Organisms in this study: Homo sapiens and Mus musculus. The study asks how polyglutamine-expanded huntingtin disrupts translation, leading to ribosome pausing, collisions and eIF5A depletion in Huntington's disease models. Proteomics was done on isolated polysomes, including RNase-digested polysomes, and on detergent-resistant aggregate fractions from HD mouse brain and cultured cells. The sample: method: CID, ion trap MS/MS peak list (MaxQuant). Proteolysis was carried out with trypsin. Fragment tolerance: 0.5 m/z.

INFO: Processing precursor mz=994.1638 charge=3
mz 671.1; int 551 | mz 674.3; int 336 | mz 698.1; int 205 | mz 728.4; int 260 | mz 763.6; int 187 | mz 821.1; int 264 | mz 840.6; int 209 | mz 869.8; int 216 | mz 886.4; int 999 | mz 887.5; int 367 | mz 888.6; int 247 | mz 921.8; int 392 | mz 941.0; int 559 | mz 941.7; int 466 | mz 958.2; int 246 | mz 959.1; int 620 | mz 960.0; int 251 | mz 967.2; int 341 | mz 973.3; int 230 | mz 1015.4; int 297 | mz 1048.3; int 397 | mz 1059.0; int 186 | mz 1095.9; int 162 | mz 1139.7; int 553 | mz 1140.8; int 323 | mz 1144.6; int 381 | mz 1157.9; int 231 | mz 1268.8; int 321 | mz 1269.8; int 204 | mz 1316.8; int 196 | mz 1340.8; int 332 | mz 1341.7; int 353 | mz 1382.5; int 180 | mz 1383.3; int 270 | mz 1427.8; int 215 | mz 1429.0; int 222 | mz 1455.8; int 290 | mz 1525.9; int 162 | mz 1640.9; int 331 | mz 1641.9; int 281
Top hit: [Carbamidomethyl]-VKVWGNVVTVEWADPVEEPDPEVMAK
Estimated probability: 0.20
Competing matches: VK[Carbamidomethyl]VWGNVVTVEWADPVEEPDPEVMAK [0.10]
Too few site-determining ions to place the modification firmly.
Measured neutral mass: 2979.470 Da
Peak annotations (top candidate):
mz 671.1; int 551; id y12^2+ | mz 674.3; int 336; id y6 | mz 698.1; int 205; id ? | mz 728.4; int 260; id y13^2+ | mz 763.6; int 187; id b13^2+ | mz 821.1; int 264; id b14^2+ | mz 840.6; int 209; id b7 | mz 869.8; int 216; id b15^2+ | mz 886.4; int 999; id y8 | mz 887.5; int 367; id y8 M+1 | mz 888.6; int 247; id ? | mz 921.8; int 392; id y16^2+ | mz 941.0; int 559; id ? | mz 941.7; int 466; id ? | mz 958.2; int 246; id ? | mz 959.1; int 620; id ? | mz 960.0; int 251; id ? | mz 967.2; int 341; id ? | mz 973.3; int 230; id ? | mz 1015.4; int 297; id y9 | mz 1048.3; int 397; id b18^2+ | mz 1059.0; int 186; id ? | mz 1095.9; int 162; id ? | mz 1139.7; int 553; id b10 | mz 1140.8; int 323; id b10 M+1 | mz 1144.6; int 381; id y10 | mz 1157.9; int 231; id ? | mz 1268.8; int 321; id b11 | mz 1269.8; int 204; id b11 M+1 | mz 1316.8; int 196; id b23^2+ | mz 1340.8; int 332; id y12 | mz 1341.7; int 353; id ? | mz 1382.5; int 180; id b24^2+ | mz 1383.3; int 270; id ? | mz 1427.8; int 215; id ? | mz 1429.0; int 222; id ? | mz 1455.8; int 290; id y13 | mz 1525.9; int 162; id b13 | mz 1640.9; int 331; id b14 | mz 1641.9; int 281; id b14 M+1